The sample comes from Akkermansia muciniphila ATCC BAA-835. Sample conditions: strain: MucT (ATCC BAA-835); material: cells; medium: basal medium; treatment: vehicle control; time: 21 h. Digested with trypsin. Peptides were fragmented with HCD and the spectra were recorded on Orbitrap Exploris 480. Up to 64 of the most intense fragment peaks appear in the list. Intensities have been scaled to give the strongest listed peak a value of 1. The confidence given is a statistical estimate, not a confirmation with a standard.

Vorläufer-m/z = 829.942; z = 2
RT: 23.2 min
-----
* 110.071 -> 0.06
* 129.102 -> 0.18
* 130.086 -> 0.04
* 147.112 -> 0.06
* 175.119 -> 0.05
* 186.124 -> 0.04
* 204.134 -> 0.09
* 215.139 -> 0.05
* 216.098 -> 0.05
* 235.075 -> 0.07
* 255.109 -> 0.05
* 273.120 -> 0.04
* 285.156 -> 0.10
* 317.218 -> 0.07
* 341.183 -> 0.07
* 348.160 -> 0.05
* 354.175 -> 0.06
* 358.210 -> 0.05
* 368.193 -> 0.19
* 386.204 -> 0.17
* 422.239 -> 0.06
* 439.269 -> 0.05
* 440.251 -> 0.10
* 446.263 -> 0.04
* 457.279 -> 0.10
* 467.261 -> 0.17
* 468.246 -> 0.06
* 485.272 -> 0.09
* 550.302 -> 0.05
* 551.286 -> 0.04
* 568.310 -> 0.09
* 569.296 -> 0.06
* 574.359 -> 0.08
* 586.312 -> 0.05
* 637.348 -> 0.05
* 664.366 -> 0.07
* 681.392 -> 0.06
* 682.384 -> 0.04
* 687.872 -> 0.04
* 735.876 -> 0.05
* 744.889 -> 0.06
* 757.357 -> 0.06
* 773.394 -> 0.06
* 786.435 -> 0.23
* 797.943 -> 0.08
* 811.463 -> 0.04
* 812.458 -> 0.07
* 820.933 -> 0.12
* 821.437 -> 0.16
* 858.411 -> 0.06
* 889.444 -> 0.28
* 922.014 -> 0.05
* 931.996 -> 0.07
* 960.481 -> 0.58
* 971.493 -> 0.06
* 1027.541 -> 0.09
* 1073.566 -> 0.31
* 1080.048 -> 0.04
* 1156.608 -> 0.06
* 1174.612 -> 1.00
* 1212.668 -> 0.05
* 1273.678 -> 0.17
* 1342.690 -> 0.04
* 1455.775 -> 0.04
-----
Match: LGNTVTIACPDKELGK (prob. 0.99)
Modifications: none
Chemical formula: C71H123N19O24S
Calculated mass: 1657.8709 Da
Source protein: Beta-hexosaminidase Amuc_2136 (Amuc_2136, B2UPR7)
Protein's organism: Akkermansia muciniphila
Observed mass: 1657.869 Da
Interpreted peaks:
y1-H2O 129.10
y1-NH3 130.09
y1 147.11
y2-H2O 186.12
y2 204.13
TI internal 215.14
NT internal 216.10
GNT-H2O internal 255.11
GNT internal 273.12
b3 285.16
y3 317.22
PDK internal 341.18
a4 358.21
b4-H2O 368.19
b4 386.20
y4 446.26
a5 457.28
b5-H2O 467.26
b5-NH3 468.25
b5 485.27
b6-H2O 568.31
b6-NH3 569.30
y5 574.36
b6 586.31
y12(2+) 637.35
b7-H2O 681.39
b7-NH3 682.38
y13(2+) 687.87
y14-H2O(2+) 735.88
y14(2+) 744.89
y15(2+) 773.39
y7 786.44
prec-H2O(2+) 820.93
prec-NH3(2+) 821.44
y8 889.44
y9 960.48
y10 1073.57
y11-H2O 1156.61
y11 1174.61
y12 1273.68